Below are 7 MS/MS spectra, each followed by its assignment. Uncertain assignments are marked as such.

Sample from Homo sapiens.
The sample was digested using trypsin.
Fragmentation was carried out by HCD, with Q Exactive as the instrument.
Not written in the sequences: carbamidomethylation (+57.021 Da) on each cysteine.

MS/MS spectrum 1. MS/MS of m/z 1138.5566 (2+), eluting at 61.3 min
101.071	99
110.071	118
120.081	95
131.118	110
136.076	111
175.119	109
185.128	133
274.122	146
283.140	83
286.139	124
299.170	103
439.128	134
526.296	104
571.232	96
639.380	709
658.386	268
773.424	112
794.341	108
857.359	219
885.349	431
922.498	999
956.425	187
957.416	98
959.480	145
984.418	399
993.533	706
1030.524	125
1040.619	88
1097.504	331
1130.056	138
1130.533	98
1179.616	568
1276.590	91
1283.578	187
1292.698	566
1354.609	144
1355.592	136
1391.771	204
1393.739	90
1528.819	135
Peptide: DGLQSSCHVLWAPADINLNR(+10)
Confidence: near certain
Alternative assignments: -
Molecular formula: C91[13C]6H152N26[15N]4O31S
Matched intensity: 76%
Species: Homo sapiens
Labelled peaks: 101.071 = immonium Q, 110.071 = immonium H, 185.128 = y1, 286.139 = b3, 299.170 = y2, 526.296 = y4, 571.232 = b6-NH3, 639.380 = y5, 857.359 = a8, 885.349 = b8, 922.498 = y8, 956.425 = a9, 984.418 = b9, 993.533 = y9, 1097.504 = b10, 1130.056 = precursor-NH3++, 1179.616 = y10, 1283.578 = b11, 1292.698 = y11, 1354.609 = b12, 1391.771 = y12, 1528.819 = y13

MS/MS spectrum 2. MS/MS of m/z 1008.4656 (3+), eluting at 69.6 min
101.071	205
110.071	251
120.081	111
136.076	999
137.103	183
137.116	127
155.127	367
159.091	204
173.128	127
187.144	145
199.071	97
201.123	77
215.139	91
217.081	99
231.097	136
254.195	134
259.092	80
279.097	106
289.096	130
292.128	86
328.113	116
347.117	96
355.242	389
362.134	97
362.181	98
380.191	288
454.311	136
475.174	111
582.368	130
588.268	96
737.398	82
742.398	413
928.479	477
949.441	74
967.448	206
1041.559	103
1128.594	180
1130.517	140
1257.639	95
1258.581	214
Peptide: EIHPFIDDYQYDTEESLWCQVTVK(+8)
Confidence: near certain
Alternative assignments: -
Molecular formula: C130[13C]6H195N29[15N]2O45S
Matched intensity: 93%
Species: Homo sapiens
Labelled peaks: 101.071 = immonium Q, 110.071 = immonium H, 120.081 = immonium F, 136.076 = immonium Y, 137.116 = y1-H2O, 155.127 = y1, 159.091 = immonium W, 173.128 = int. SL-CO, 199.071 = int. DT-H2O, 201.123 = int. SL, 215.139 = a2, 217.081 = int. DT, 231.097 = int. TE, 254.195 = y2, 259.092 = int. EE, 279.097 = int. DY, 289.096 = int. CQ, 292.128 = int. YQ, 347.117 = int. WC, 355.242 = y3, 362.181 = b3-H2O, 380.191 = b3, 454.311 = y4, 475.174 = int. WCQ, 582.368 = y5, 588.268 = int. PFIDD, 737.398 = b6, 742.398 = y6, 928.479 = y7, 949.441 = b8-H2O, 967.448 = b8, 1041.559 = y8, 1128.594 = y9, 1130.517 = b9, 1257.639 = y10, 1258.581 = b10

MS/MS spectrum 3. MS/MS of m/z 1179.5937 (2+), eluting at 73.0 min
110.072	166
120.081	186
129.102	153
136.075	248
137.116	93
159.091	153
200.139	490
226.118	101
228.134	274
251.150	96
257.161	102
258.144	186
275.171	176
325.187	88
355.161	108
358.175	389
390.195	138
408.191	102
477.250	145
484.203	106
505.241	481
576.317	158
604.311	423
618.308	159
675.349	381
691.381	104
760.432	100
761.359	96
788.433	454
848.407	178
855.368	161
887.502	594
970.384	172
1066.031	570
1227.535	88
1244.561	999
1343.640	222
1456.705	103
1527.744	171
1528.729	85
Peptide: NIPPYFVALVPQEEE(me)LDDQK
Confidence: likely
Alternative assignments: NIPPYFVALVPQE(me)EELDDQK (long shot); NIPPYFVALVPQEE(me)ELDDQK (long shot)
Same sequence; the site is what is uncertain.
Species: Homo sapiens
Labelled peaks for the leading candidate: 120.081 = immonium F, 129.102 = y1-H2O, 136.075 = immonium Y, 200.139 = a2, 226.118 = int. PQ, 228.134 = b2, 257.161 = y2-H2O, 258.144 = y2-NH3, 275.171 = y2, 325.187 = b3, 355.161 = int. PQE, 358.175 = int. PPY, 390.195 = y3, 408.191 = int. PYF, 484.203 = int. PQEE, 505.241 = int. PPYF, 604.311 = int. PPYFV, 618.308 = y5, 675.349 = int. PPYFVA, 691.381 = int. PYFVAL, 761.359 = y6, 1066.031 = y18++, 1227.535 = y10-NH3, 1244.561 = y10, 1343.640 = y11, 1456.705 = y12, 1527.744 = y13

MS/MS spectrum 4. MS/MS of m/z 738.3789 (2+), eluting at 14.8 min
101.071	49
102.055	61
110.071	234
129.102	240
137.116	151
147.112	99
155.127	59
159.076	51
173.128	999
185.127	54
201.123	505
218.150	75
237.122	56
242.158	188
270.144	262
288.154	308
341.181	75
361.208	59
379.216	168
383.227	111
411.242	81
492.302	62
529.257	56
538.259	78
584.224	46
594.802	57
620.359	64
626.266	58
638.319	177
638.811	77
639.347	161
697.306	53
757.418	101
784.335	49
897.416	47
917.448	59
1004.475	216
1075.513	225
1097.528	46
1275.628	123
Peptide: SISLASCHQLHSK(+8)
Confidence: near certain
Alternative assignments: -
Molecular formula: C55[13C]6H102N18[15N]2O20S
Matched intensity: 79%
Species: Homo sapiens
Labelled peaks: 101.071 = immonium Q, 110.071 = immonium H, 137.116 = y1-H2O, 155.127 = y1, 159.076 = int. AS, 173.128 = a2, 185.127 = int. LA, 201.123 = b2, 242.158 = y2, 270.144 = b3-H2O, 288.154 = b3, 361.208 = y3-H2O, 379.216 = y3, 383.227 = b4-H2O, 492.302 = y4, 529.257 = y9-H2O++, 538.259 = y9++, 594.802 = y10++, 620.359 = y5, 638.319 = y11++, 757.418 = y6, 917.448 = y7, 1004.475 = y8, 1075.513 = y9, 1097.528 = b10, 1275.628 = y11

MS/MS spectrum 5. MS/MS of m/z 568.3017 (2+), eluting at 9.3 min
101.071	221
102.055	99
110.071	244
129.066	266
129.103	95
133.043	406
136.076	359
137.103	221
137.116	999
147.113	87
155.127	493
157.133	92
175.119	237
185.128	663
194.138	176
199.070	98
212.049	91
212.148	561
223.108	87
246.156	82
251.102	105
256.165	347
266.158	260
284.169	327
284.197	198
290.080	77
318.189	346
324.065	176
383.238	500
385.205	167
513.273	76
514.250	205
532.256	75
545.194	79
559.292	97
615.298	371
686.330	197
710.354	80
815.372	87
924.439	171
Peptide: K(+8)GENSVSVDGK(+8)
Confidence: near certain
Alternative assignments: -
Molecular formula: C33[13C]12H78N10[15N]4O19
Matched intensity: 29%
Species: Homo sapiens
Labelled peaks: 102.055 = immonium E, 137.116 = y1-H2O, 155.127 = y1, 194.138 = b2, 212.148 = y2, 513.273 = y5, 559.292 = precursor-H2O++, 710.354 = b7, 924.439 = b9

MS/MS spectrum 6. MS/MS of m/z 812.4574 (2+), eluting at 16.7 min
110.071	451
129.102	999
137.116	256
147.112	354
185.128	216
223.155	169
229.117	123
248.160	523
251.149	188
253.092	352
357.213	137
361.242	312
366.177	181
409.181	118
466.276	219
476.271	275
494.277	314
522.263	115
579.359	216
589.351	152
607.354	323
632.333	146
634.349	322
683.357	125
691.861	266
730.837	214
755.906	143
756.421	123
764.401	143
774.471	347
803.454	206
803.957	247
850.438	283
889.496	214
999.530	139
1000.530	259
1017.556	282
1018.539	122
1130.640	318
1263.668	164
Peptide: IKDHIQN(deam)GKLDLTK
Confidence: near certain
Alternative assignments: -
Molecular formula: C71H122N20O23
Matched intensity: 87%
Species: Homo sapiens
Labelled peaks: 110.071 = immonium H, 129.102 = y1-H2O, 147.112 = y1, 223.155 = int. HI-CO, 229.117 = int. LD, 248.160 = y2, 251.149 = int. HI, 253.092 = int. DH, 357.213 = b3, 361.242 = y3, 366.177 = int. DHI, 466.276 = a4, 476.271 = y4, 494.277 = b4, 579.359 = a5, 589.351 = y5, 607.354 = b5, 632.333 = b11++, 634.349 = y11++, 683.357 = y12-NH3++, 691.861 = y12++, 755.906 = y13++, 774.471 = y7, 803.454 = precursor-H2O++, 803.957 = precursor-H2O++ isotope, 850.438 = b7, 889.496 = y8, 1000.530 = y9-NH3, 1017.556 = y9, 1018.539 = b9-NH3, 1130.640 = y10, 1263.668 = b11

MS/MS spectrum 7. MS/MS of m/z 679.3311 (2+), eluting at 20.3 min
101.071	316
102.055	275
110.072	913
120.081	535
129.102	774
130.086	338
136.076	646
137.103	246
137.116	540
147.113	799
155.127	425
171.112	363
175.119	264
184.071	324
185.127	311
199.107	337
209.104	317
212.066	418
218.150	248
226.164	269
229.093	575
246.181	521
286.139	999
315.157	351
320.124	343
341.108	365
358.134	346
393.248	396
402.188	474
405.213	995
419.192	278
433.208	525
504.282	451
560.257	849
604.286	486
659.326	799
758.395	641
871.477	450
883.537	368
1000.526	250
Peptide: NNEELVVSASCK(+8)
Confidence: near certain
Alternative assignments: -
Molecular formula: C48[13C]6H92N14[15N]2O22S
Matched intensity: 35%
Species: Homo sapiens
Labelled peaks: 102.055 = immonium E, 137.116 = y1-H2O, 155.127 = y1, 212.066 = b2-NH3, 229.093 = b2, 315.157 = y2, 341.108 = b3-NH3, 358.134 = b3, 402.188 = y3, 560.257 = y5, 659.326 = y6, 758.395 = y7, 871.477 = y8, 1000.526 = y9